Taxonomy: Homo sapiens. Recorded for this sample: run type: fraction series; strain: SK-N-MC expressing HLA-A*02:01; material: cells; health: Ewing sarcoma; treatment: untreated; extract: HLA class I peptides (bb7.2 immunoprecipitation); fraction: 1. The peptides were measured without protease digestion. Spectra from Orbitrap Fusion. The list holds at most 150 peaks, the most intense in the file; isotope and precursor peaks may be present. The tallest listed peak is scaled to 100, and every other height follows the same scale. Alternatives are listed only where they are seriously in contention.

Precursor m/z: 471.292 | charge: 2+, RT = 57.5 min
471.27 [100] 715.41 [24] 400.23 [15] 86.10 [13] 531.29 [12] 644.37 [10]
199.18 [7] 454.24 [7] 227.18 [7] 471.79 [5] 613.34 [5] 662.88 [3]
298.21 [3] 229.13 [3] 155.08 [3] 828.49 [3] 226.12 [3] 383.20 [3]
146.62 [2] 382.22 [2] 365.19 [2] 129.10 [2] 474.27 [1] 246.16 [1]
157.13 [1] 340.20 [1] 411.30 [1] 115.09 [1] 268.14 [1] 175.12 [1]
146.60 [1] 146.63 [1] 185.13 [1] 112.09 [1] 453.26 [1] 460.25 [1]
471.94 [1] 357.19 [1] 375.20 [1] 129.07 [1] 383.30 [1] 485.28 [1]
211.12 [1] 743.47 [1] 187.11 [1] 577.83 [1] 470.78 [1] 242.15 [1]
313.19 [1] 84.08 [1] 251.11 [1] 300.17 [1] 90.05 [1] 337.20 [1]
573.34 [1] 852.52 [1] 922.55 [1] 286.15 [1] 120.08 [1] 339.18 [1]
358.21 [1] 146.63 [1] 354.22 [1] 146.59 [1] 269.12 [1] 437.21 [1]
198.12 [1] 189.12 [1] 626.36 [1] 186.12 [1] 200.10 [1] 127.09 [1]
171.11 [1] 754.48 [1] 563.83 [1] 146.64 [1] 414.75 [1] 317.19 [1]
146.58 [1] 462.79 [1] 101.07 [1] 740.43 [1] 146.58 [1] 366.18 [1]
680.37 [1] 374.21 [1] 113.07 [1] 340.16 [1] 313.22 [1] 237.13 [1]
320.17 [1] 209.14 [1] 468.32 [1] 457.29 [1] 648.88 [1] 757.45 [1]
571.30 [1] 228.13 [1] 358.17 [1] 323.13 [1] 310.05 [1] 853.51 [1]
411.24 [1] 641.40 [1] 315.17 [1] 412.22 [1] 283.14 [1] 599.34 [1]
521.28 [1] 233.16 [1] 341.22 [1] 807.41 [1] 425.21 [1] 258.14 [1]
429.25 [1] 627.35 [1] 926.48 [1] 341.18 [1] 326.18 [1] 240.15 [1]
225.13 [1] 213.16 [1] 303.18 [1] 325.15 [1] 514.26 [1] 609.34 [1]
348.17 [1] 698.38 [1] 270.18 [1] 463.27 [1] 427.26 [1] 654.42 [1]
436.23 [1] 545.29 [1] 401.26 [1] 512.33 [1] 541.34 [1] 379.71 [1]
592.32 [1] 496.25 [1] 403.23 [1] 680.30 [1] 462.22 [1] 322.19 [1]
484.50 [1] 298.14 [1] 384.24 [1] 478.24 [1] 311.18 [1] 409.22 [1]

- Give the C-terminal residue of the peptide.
  A (alanine).

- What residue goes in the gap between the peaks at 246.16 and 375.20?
  It works out to 129.04, which fits glutamate (E) (residue mass 129.04).

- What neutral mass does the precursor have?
  940.569 Da; that is (m/z − 1.00728) times 2.

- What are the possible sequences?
  LLALGVERA [99%]

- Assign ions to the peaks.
  y7+ at 715.41; immonium L/I at 86.10; y5+ at 531.29; y6+ at 644.37; a2+ at 199.18; b2+ at 227.18; b3+ at 298.21; y2-NH3+ at 229.13; y8+ at 828.49; y4+ at 474.27; y2+ at 246.16; internal-LA-CO at 157.13; b4+ at 411.30; internal-ER-H2O at 268.14; internal-LA at 185.13; immonium R-NH3 at 112.09; y3-H2O+ at 357.19; y3+ at 375.20; a4+ at 383.30; internal-ALG at 242.15; y1+ at 90.05; internal-ER at 286.15; y7++ at 358.21; y6-H2O+ at 626.36; internal-LG at 171.11; y8++ at 414.75; b5+ at 468.32; y3-NH3+ at 358.17; internal-ALGV at 341.22; y6-NH3+ at 627.35; y5-NH3+ at 514.26; y7-NH3+ at 698.38; internal-LGV at 270.18